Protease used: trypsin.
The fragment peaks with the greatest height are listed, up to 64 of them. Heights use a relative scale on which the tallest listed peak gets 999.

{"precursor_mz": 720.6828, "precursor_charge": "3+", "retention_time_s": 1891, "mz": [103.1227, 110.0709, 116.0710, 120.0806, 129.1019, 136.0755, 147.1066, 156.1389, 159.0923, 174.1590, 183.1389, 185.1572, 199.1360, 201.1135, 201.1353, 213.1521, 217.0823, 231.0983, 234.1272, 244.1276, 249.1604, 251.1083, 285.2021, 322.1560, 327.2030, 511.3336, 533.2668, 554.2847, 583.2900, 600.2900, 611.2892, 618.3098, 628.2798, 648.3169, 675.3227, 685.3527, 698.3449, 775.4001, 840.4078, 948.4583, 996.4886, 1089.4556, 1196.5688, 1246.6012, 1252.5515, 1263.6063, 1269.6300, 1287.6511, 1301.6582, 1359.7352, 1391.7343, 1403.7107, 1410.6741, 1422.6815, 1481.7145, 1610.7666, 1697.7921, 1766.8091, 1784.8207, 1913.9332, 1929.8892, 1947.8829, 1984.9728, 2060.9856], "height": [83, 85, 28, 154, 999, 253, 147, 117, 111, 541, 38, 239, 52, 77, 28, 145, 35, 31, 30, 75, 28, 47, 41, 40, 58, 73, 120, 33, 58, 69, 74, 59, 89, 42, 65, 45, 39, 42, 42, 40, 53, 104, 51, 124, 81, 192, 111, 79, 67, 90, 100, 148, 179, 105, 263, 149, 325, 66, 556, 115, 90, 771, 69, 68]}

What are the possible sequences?
* VLYSSEAFPTNFRDSEAAR (0.99)

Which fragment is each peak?
120.0806 is immonium F; 136.0755 is immonium Y; 217.0823 is internal SE; 533.2668 is y5; 1263.6063 is y11; 1410.6741 is y12; 1481.7145 is y13; 1610.7666 is y14; 1697.7921 is y15; 1766.8091 is y16-H2O; 1784.8207 is y16; 1929.8892 is y17-H2O; 1947.8829 is y17; 2060.9856 is y18

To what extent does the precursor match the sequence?
Error -0.8 ppm vs. calculated m/z 720.6834.

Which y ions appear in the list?
y5, y11, y12, y13, y14, y15, y16, y17 and y18.

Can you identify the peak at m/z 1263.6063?
m/z 1263.6063 is assigned as y11, that is, the last 11 residues (PTNFRDSEAAR), charge 1+.

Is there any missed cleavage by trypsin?
The count is 1, after R13.